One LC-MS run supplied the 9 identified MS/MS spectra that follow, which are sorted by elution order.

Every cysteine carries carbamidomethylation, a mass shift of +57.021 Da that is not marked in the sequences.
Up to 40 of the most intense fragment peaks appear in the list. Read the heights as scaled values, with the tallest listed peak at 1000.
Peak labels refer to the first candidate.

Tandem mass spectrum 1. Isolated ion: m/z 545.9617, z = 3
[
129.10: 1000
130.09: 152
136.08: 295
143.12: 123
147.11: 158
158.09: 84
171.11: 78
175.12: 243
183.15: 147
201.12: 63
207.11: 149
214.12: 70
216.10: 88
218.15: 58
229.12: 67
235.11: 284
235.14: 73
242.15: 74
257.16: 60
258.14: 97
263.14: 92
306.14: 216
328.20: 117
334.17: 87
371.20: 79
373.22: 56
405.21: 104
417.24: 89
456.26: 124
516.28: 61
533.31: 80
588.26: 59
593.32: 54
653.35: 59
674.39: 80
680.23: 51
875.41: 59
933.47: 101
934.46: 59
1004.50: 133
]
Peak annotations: {"y1-H2O": 129.10, "y1-NH3": 130.09, "imm Y": 136.08, "y1": 147.11, "int ASG": 216.10, "int AAV": 242.15, "y2-H2O": 257.16, "y2-NH3": 258.14, "int YAA": 306.14, "y3-H2O": 328.20, "int VYA": 334.17, "b3-H2O": 373.22, "int VYAA": 405.21, "y4": 417.24, "b5-NH3": 516.28, "b5": 533.31, "y9": 933.47, "y10": 1004.50}
Candidates, best first: {"KVYAAVASGDKEAAQK": "90%"}

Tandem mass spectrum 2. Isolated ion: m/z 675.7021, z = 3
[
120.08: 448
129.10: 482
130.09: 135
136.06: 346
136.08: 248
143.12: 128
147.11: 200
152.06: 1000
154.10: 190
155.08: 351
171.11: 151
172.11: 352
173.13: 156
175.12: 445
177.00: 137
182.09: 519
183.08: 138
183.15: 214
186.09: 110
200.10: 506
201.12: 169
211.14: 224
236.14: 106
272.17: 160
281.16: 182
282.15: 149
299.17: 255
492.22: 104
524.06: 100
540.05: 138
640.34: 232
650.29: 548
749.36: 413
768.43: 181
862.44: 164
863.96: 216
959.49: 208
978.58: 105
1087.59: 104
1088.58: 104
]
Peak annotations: {"int AV-CO": 143.12, "int AV": 171.11, "a2": 172.11, "y1": 175.12, "b2-H2O": 182.09, "b2-NH3": 183.08, "int PL-CO": 183.15, "b2": 200.10, "int PL": 211.14, "b3-H2O": 281.16, "b3-NH3": 282.15, "b3": 299.17, "y4": 492.22, "int PTLRGD": 640.34, "y6": 650.29, "y7": 749.36, "y8": 862.44, "y16^2": 863.96, "y9": 959.49, "y10": 1087.59}
Candidates, best first: {"QAVPTLRGDKPLVGTGMER": "99%"}

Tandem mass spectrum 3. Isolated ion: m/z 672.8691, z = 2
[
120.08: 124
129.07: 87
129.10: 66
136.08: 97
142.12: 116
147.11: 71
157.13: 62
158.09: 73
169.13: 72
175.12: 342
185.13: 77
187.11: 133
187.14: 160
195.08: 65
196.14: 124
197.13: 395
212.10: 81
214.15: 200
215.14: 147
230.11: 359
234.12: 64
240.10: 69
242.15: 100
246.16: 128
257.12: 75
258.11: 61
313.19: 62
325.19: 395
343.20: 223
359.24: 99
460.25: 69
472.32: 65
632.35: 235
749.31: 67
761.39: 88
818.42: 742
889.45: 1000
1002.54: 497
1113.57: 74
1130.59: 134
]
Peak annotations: {"int AG": 129.07, "int LA-CO": 157.13, "y1-NH3": 158.09, "y1": 175.12, "int LA": 185.13, "a2": 187.14, "b2-H2O": 197.13, "int TQ-H2O": 212.10, "int QL-CO": 214.15, "b2": 215.14, "int TQ": 230.11, "int AGE-H2O": 240.10, "int QL": 242.15, "y2": 246.16, "int AGE": 258.11, "int QLA": 313.19, "b3-H2O": 325.19, "b3": 343.20, "y3": 359.24, "y4": 472.32, "y5": 632.35, "y6": 761.39, "y7": 818.42, "y8": 889.45, "y9": 1002.54, "y10-NH3": 1113.57, "y10": 1130.59}
Candidates, best first: {"ITQLAGECLLAR": "99%"}

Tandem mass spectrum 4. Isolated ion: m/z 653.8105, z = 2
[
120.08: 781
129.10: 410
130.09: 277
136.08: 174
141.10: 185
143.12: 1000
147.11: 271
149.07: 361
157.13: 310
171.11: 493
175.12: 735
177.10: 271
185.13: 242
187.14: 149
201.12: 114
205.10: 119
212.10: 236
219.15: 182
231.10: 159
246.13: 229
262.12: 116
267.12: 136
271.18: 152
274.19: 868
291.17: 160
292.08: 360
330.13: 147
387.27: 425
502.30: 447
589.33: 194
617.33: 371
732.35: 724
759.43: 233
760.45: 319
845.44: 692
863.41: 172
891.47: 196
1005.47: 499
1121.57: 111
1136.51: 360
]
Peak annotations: {"a2": 143.12, "b2": 171.11, "y1": 175.12, "y2-NH3": 271.18, "int MC": 292.08, "int DDV": 330.13, "y3": 387.27, "y4": 502.30, "y5": 617.33, "y6": 732.35, "y7": 845.44, "y8": 1005.47, "y9": 1136.51}
Candidates, best first: {"AVMCIDDDVIR": "99%"}

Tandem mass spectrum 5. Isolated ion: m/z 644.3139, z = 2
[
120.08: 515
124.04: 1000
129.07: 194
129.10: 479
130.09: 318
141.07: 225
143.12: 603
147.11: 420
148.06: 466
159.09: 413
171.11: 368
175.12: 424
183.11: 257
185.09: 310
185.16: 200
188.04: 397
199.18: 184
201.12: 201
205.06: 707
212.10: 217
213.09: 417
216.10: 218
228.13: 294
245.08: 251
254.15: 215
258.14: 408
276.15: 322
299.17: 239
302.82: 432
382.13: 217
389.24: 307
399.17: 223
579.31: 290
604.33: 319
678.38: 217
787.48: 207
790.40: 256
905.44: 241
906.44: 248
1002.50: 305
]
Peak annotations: {"y1-H2O": 129.10, "y1-NH3": 130.09, "y1": 147.11, "imm W": 159.09, "a3": 258.14, "y2": 276.15, "y3": 389.24, "int PDW": 399.17, "y5": 604.33, "y6": 790.40, "y7": 905.44, "y7 13C": 906.44, "y8": 1002.50}
Candidates, best first: {"DGIPDWSQIEK": "99%"}

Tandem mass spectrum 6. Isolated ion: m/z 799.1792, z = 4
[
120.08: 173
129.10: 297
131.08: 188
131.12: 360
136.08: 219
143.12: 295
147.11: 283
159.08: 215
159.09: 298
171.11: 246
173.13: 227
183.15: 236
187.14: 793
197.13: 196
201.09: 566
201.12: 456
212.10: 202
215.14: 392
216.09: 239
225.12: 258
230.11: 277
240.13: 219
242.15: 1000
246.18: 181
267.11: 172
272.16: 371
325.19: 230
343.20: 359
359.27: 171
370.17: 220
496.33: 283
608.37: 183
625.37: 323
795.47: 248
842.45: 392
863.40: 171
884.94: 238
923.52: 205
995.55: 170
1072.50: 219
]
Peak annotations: {"y1-H2O": 129.10, "y1": 147.11, "b2-NH3": 225.12, "b2": 242.15, "y2": 246.18, "int TLG": 272.16, "b3-H2O": 325.19, "b3": 343.20, "y3": 359.27, "b6-H2O": 608.37, "y5": 625.37, "y7": 795.47, "y16^2": 884.94, "y8": 923.52, "b10-H2O": 995.55}
Candidates, best first: {"LQTLGLTQGTVVTISAEGEDEKQAVEHLVK": "90%"}

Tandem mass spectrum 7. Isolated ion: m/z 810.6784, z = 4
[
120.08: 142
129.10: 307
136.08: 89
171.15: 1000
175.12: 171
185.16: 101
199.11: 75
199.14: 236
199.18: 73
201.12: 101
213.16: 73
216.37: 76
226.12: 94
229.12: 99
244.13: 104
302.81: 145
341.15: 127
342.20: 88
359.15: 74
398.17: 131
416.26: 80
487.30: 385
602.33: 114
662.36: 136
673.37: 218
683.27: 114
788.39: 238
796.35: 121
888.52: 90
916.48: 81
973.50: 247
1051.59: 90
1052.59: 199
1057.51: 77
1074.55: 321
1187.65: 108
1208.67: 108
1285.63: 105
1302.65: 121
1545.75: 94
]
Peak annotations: {"imm F": 120.08, "a2": 171.15, "y1": 175.12, "int LV-CO": 185.16, "b2": 199.14, "int LD-CO": 201.12, "int LV": 213.16, "int LD": 229.12, "int DK": 244.13, "int LLD": 342.20, "int DKD": 359.15, "y4": 416.26, "y5": 487.30, "y6": 602.33, "y7": 673.37, "y8": 788.39, "y9": 916.48, "y10": 973.50, "y11-NH3": 1057.51, "y11": 1074.55, "y12": 1187.65, "y13-NH3": 1285.63, "y13": 1302.65}
Candidates, best first: {"VVSGGTENHLFLLDLVDKDITGKDADAALGR": "90%"}

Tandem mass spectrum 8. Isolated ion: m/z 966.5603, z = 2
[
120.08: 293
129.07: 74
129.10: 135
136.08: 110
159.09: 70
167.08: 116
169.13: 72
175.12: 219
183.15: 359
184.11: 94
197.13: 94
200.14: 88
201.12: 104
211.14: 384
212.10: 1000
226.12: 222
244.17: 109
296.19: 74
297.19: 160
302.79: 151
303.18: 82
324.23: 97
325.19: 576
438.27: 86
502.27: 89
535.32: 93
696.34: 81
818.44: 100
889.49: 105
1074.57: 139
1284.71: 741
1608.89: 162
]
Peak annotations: {"y1": 175.12, "a2": 183.15, "b2": 211.14, "b3": 324.23, "int IPN": 325.19, "int IPNI": 438.27, "y10^2": 502.27, "b5": 535.32, "y9": 889.49, "y11": 1074.57, "y13": 1284.71, "y16": 1608.89}
Candidates, best first: {"LPIPNIPLANAGTAMAVIR": "90%"}

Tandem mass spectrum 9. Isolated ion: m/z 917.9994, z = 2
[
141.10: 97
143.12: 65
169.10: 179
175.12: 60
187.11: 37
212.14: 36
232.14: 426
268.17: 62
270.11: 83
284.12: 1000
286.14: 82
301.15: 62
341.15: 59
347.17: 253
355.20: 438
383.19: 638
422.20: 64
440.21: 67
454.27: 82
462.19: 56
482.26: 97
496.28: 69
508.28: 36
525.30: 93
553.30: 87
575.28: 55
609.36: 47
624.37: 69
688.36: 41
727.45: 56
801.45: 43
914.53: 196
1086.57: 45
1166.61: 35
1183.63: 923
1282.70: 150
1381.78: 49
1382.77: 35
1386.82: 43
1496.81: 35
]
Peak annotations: {"int PA-CO": 141.10, "a2": 143.12, "int PA": 169.10, "y1": 175.12, "y2": 232.14, "b3": 268.17, "int PGD": 270.11, "int PAD": 284.12, "int ADV": 286.14, "y3": 347.17, "int PADV": 383.19, "y4": 462.19, "int PADVV": 482.26, "int PGDIL": 496.28, "a6": 525.30, "b6": 553.30, "y5": 575.28, "int PGDILL": 609.36, "y6": 688.36, "y7": 801.45, "y8": 914.53, "y10": 1086.57, "y11-NH3": 1166.61, "y11": 1183.63, "y12": 1282.70, "y13": 1381.78, "y14": 1496.81}
Candidates, best first: {"GLPADVVPGDILLLDDGR": "99%"}

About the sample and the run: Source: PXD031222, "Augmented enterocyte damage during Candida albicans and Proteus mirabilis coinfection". Species in the dataset: Candida albicans and Proteus mirabilis HI4320. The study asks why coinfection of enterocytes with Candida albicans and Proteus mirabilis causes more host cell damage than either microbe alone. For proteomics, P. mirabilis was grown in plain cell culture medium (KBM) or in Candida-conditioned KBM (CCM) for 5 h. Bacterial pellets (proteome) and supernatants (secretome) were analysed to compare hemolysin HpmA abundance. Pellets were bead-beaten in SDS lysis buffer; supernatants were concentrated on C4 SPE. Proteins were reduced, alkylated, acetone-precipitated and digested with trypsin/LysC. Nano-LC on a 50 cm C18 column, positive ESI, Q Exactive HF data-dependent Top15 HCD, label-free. Sample conditions: strain: HI4320; medium: KBM cell culture medium; treatment: none (unconditioned medium); time: 5 h. enzyme=trypsin. Source instrument: Q Exactive HF.